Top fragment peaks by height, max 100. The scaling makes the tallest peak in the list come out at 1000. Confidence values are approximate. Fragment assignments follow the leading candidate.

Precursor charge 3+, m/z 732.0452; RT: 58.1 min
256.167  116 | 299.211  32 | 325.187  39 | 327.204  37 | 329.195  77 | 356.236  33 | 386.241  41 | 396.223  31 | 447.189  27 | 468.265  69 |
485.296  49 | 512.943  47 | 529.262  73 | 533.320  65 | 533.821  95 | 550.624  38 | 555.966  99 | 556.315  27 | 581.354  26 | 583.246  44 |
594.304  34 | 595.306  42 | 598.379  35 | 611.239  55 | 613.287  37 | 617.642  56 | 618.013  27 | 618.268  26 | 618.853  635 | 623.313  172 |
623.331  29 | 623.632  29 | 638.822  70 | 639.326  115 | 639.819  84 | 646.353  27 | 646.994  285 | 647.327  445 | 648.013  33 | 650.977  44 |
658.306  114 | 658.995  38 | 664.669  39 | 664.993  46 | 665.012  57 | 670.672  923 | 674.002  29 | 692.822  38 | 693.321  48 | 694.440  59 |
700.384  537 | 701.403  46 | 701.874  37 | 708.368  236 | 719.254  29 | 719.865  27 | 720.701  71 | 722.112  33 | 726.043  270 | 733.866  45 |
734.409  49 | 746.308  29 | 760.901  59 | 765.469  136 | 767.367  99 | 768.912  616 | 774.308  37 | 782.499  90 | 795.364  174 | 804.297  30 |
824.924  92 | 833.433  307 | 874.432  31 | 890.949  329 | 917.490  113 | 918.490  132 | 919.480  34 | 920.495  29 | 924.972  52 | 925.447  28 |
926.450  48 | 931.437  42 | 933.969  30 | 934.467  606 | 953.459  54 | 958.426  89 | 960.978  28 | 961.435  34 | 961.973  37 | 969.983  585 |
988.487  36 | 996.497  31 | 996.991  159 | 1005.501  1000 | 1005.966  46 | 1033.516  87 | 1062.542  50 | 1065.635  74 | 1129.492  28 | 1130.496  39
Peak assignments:
329.20: y3 +PGR
485.30: y4 +R
598.38: y5 +L
356.24: y6²⁺ +L
782.50: y7 +A
1065.64: y9 +PW
533.32: y9²⁺
618.85: y11²⁺ +GN
700.38: y12²⁺ +Y
768.91: y13²⁺ +H
833.43: y14²⁺ +E
890.95: y15²⁺ +D
934.47: y16²⁺ +S
969.98: y17²⁺ +A
646.99: y17³⁺
1005.50: y18²⁺ +A
670.67: y18³⁺
708.37: y19³⁺ +I
256.17: b3 +AIA
327.20: b4 +A
529.26: b6 +SD
658.31: b7 +E
795.36: b8 +H
958.43: b9 +Y
1129.49: b11 +GN
468.27: y4-NH3
581.35: y5-NH3
694.44: y6-NH3
765.47: y7-NH3
824.92: y14-NH3²⁺
960.98: y17-H2O²⁺
996.50: y18-H2O²⁺
996.99: y18-NH3²⁺
396.22: b5-H2O
299.21: a4
767.37: a8
726.04: precursor-H2O³⁺
647.33: y17³⁺ 13C
1130.50: b11 13C
Assignment: AIAASDEHYGNPWALLRPGR 99%
Mods: none
Error: +2.7 ppm
Share of listed intensity explained: 74%
Residues the ladder does not order: G10-N11, P12-W13, P18-R20

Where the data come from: The sample derives from Adineta vaga. Conditions of this sample: material: whole animal soluble protein extract. Digestion protease: trypsin. Mass spectrometer used: timsTOF Pro.